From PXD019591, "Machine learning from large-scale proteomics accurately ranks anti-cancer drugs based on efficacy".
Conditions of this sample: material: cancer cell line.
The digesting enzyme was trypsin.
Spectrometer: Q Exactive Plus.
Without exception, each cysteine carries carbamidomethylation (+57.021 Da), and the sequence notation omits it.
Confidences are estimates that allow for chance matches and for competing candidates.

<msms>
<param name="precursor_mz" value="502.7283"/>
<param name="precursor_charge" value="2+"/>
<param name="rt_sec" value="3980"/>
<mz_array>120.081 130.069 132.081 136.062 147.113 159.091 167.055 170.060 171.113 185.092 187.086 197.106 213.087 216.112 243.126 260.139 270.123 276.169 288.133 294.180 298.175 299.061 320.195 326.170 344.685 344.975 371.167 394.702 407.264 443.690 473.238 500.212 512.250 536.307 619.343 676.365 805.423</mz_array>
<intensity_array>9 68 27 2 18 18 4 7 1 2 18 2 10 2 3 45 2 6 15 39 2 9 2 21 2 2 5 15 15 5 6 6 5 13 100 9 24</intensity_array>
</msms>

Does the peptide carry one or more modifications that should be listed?
Yes. Modification list: phosphorylation on T3.

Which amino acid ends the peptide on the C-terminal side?
K, that is, lysine.

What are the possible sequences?
TWT(ph)EIFK, probability 0.99

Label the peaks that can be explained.
mz,ion
120.081,immonium F
147.113,y1
159.091,immonium W
260.139,a2
270.123,b2-18
276.169,y2-18
288.133,b2
294.180,y2
371.167,b3-98
407.264,y3
443.690,y6-17(2+)
500.212,b4-98
536.307,y4
619.343,y5-98
805.423,y6-98

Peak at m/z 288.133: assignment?
m/z: 288.133 | Ion: b2 | Description: the first 2 residues (TW), charge 1+

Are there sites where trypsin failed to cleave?
None present.